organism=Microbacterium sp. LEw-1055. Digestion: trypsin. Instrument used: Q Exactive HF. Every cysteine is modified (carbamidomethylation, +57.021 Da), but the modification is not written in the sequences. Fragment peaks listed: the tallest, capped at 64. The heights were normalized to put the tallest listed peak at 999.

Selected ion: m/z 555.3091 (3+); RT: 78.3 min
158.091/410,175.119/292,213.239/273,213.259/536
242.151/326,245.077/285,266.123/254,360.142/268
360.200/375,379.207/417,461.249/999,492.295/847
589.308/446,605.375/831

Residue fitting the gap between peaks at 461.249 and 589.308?
The spacing of 128.059 matches glutamine (Q), whose residue mass is 128.059.

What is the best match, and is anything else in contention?
HGALLIIDEIQTGAGR
Conf.: 99%
Not ruled out: n/a

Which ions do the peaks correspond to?
y1-NH3 158.091 | y1 175.119 | int(IQ) 242.151 | int(DE) 245.077 | b3 266.123 | y4 360.200 | b4 379.207 | y5 461.249 | b5 492.295 | y6 589.308 | b6 605.375

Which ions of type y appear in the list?
y1, y4, y5 and y6.

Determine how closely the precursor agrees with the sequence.
Referenced to the computed m/z of 555.3090, the error is +0.1 ppm.